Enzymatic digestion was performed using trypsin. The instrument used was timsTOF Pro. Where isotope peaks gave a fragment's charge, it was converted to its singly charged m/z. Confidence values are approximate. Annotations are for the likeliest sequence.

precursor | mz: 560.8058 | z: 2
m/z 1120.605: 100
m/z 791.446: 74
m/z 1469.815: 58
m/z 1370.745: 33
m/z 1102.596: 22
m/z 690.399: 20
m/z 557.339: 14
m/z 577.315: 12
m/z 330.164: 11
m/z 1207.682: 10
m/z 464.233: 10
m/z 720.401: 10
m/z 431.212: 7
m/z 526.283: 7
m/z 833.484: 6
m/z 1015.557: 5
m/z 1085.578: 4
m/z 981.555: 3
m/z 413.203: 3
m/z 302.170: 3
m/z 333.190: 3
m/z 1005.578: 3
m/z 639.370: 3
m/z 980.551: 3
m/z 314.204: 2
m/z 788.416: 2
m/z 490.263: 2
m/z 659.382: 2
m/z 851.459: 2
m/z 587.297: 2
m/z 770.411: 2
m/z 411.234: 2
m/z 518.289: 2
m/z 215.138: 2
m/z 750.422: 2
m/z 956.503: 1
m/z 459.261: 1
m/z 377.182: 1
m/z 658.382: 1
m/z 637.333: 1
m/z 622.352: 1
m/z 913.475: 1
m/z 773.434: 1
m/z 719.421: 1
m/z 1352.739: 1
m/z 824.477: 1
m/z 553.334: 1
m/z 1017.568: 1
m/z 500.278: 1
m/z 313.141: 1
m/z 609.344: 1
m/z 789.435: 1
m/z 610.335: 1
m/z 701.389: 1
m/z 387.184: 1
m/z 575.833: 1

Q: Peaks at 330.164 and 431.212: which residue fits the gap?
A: Here the gap is 101.048, a match for threonine (T) with its residue mass of 101.048.

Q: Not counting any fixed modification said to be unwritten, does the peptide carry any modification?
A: Yes. On the peptide: hydroxyisobutyrylation on K2.

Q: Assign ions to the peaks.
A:
333.190: y2
464.233: y3
577.315: y4
690.399: y5
791.446: y6
1005.578: y7
330.164: b2
431.212: b3
788.416: b6
773.434: y6-18
313.141: b2-17
413.203: b3-18
526.283: b4-18
639.370: b5-18
770.411: b6-18
302.170: a2
1120.605: parent
459.261: int TIIM

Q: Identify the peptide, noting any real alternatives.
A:
1) DK(hib)TIIMWK (confidence 90%)

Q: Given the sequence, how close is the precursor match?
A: Expected m/z 560.8072; deviation -2.5 ppm.